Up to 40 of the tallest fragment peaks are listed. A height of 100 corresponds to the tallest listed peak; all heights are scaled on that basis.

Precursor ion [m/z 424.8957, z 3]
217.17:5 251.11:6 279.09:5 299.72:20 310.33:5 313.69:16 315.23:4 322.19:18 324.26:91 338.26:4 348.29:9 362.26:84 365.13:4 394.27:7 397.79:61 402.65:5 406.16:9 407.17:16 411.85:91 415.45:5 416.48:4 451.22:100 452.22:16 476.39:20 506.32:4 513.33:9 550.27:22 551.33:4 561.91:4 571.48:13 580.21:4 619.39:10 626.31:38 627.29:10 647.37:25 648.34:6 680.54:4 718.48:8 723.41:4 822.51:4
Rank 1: LDHIFPVEFR
Confidence in the match: 99%
Formula: C61H89N15O15
Calculated monoisotopic mass: 1271.6663 Da
Cleavages seen: 6 of 9
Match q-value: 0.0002
Peak labels:
217.17 5 unassigned
251.11 6 unassigned
279.09 5 unassigned
299.72 20 unassigned
310.33 5 unassigned
313.69 16 b5^2
315.23 4 y5-H2O^2
322.19 18 y2
324.26 91 y5^2
338.26 4 a3
348.29 9 unassigned
362.26 84 b6^2
365.13 4 unassigned
394.27 7 unassigned
397.79 61 y6^2
402.65 5 unassigned
406.16 9 unassigned
407.17 16 unassigned
411.85 91 b7^2
415.45 5 unassigned
416.48 4 unassigned
451.22 100 y3
452.22 16 y3 isotope
476.39 20 b8^2
506.32 4 unassigned
513.33 9 unassigned
550.27 22 y4
551.33 4 y4 isotope
561.91 4 unassigned
571.48 13 y9-H2O^2
580.21 4 y9^2
619.39 10 unassigned
626.31 38 b5
627.29 10 b5 isotope
647.37 25 y5
648.34 6 y5 isotope
680.54 4 unassigned
718.48 8 unassigned
723.41 4 b6
822.51 4 b7

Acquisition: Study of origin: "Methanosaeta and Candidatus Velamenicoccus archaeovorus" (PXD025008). Sample conditions: run type: fraction series; organism: Methanosaeta and Candidatus Velamenicoccus archaeovorus (enrichment culture); material: cells; medium: methanogenic medium with limonene as carbon source; extract: 10 000 S pellet (10kS cells); fraction: gel slice 04. The digest was prepared with trypsin. The measurements used LTQ Orbitrap Velos as the mass spectrometer and CID for fragmentation. Low-resolution MS/MS; allow 0.5 m/z on fragment masses.